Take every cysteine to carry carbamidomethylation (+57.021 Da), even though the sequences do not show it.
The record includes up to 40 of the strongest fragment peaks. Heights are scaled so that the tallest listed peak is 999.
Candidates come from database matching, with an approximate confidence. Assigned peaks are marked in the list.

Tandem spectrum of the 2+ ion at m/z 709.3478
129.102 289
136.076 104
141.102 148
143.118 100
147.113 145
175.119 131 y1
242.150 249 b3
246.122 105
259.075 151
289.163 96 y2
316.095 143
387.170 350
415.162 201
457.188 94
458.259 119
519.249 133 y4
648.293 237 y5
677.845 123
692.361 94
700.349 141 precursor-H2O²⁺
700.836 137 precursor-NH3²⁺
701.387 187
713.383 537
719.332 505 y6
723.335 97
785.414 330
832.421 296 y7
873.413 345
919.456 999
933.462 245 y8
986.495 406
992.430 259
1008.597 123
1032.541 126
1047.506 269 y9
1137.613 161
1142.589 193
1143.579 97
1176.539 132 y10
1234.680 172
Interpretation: GALENTLAETENR
Conf.: high
Calculated monoisotopic mass: 1416.6845 Da; Mass error: -2.4 ppm; Share of listed intensity explained: 29%; Bond coverage: 9 of 12; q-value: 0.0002

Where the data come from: The sample was taken from Scophthalmus maximus. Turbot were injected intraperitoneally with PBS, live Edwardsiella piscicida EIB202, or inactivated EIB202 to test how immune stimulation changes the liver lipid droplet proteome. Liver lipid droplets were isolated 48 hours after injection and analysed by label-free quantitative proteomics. Sample conditions: material: liver lipid droplets; time: 48 hours post-injection; treatment: PBS injection (control). Proteins were digested with trypsin. How were the spectra acquired? On Q Exactive HF, using HCD.